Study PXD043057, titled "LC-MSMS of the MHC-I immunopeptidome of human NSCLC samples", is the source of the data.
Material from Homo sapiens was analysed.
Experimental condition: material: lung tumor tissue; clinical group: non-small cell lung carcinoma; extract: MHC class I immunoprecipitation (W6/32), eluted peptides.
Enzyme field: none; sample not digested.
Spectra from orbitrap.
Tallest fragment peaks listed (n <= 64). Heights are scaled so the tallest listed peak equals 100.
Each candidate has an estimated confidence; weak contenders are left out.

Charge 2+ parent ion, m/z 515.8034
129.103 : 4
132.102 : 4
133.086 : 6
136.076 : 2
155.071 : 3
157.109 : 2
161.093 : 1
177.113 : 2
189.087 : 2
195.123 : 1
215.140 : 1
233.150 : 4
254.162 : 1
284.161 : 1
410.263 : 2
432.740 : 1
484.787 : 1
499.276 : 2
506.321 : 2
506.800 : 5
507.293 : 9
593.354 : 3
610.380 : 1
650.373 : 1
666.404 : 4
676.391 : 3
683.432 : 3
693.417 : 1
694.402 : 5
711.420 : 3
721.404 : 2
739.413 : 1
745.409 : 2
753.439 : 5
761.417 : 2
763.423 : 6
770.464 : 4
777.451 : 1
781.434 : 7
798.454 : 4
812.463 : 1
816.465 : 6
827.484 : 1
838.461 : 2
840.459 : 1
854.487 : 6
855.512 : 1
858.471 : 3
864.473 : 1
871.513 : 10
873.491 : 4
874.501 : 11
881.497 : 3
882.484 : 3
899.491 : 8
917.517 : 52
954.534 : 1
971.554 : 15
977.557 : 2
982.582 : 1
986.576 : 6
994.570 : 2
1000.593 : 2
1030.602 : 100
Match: RPRISTSTL, secure, 99%
Modified residues: none | Formula: C43H79N15O14 | Mass error: -0.8 ppm | Intensity explained: 48% | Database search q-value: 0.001 | Protein match: Ubiquinone biosynthesis protein COQ4 homolog, mitochondrial (COQ4, Q9Y3A0)
Peak identities:
132.102  y_1
215.140  y_2-H2O
233.150  y_2
254.162  b_2
410.263  b_3
506.321  b_4-NH3
506.800  parent-H2O++
507.293  parent-NH3++
593.354  b_5-NH3
610.380  b_5
693.417  b_6-H2O
694.402  b_6-NH3
770.464  a_7
777.451  y_7
781.434  b_7-NH3
798.454  b_7
874.501  y_8
881.497  b_8-H2O
882.484  b_8-NH3
1030.602  parent